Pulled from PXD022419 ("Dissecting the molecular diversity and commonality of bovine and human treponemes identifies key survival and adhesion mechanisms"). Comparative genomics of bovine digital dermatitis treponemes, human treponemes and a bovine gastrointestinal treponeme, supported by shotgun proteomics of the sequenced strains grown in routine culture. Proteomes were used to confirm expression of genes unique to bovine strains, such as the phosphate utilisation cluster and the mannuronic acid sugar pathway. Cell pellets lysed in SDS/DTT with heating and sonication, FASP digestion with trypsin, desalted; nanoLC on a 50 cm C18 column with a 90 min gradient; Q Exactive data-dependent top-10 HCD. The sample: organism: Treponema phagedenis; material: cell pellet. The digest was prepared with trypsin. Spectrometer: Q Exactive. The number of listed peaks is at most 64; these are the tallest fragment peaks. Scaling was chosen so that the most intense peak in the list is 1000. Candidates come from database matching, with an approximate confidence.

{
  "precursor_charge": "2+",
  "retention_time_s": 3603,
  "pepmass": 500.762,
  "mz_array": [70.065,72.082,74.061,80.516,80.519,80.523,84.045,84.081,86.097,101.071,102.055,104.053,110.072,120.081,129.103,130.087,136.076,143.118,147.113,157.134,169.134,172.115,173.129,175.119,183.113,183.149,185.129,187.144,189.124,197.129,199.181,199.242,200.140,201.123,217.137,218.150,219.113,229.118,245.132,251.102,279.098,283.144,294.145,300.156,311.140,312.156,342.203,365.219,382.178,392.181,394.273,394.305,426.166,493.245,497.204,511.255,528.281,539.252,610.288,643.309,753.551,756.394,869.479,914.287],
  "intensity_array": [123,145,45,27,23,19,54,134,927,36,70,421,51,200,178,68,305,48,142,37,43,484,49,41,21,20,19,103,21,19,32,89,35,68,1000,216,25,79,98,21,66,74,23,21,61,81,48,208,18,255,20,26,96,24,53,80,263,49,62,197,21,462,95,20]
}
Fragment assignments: 147.113 -> y_1, 218.150 -> y_2, 365.219 -> y_3, 528.281 -> y_4, 643.309 -> y_5, 756.394 -> y_6, 869.479 -> y_7, 245.132 -> b_2, 129.103 -> y_1-H2O, 130.087 -> y_1-NH3, 200.140 -> y_2-H2O, 201.123 -> y_2-NH3, 511.255 -> y_4-NH3, 217.137 -> a_2, 219.113 -> internal FA, 229.118 -> internal LD, 251.102 -> internal DY-CO, 279.098 -> internal DY, 283.144 -> internal YF-CO, 311.140 -> internal YF, 342.203 -> internal ILD, 382.178 -> internal YFA, 392.181 -> internal LDY, 426.166 -> internal DYF, 497.204 -> internal DYFA, 539.252 -> internal LDYF, 84.081 -> immonium K-NH3, 86.097 -> immonium L/I, 104.053 -> immonium M, 120.081 -> immonium F, 136.076 -> immonium Y
Proposed peptides:
  MILDYFAK, probability 0.99
Modified residues: none; Calculated monoisotopic mass: 999.5099 Da; Share of listed intensity explained: 76%; Cleavages seen: 7 of 7; Residues the ladder does not order: none